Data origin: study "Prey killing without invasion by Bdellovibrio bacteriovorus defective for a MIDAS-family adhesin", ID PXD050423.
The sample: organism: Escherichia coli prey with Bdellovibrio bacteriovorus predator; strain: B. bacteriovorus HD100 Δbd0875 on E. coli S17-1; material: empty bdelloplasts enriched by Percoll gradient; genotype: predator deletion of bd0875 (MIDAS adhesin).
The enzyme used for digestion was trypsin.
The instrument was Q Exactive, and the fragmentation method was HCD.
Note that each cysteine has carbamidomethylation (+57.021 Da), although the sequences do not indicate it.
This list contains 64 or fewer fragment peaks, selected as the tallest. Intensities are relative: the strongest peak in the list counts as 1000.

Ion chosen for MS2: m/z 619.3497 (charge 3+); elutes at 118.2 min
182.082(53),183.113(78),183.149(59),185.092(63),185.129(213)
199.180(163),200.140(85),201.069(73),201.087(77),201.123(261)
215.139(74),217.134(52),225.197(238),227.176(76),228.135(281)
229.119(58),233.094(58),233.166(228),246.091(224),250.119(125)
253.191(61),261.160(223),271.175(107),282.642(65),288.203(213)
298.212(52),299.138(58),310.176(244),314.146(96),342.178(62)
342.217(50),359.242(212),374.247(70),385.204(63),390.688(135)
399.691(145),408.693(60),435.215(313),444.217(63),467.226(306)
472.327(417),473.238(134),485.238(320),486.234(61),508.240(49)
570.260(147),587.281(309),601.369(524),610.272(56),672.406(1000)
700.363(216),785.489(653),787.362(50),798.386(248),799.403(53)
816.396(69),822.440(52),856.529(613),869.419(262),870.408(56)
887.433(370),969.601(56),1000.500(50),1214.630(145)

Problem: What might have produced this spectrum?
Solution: PASQTPFSALALAELAIR
P(correct): 99%

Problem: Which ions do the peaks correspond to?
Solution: 185.13 is internal AL; 201.09 is internal AE; 228.14 is a3; 271.18 is y2-NH3; 288.20 is y2; 298.21 is internal LAL; 342.22 is y3-NH3; 359.24 is y3; 467.23 is b5-H2O; 472.33 is y4; 485.24 is b5; 601.37 is y5; 672.41 is y6; 785.49 is y7; 798.39 is b8-H2O; 816.40 is b8; 856.53 is y8; 869.42 is b9-H2O; 870.41 is b9-NH3; 887.43 is b9; 969.60 is y9; 1000.50 is b10

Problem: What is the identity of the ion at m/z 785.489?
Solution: Assignment for m/z 785.489: y7, i.e. the last 7 residues (LAELAIR), charge 1+.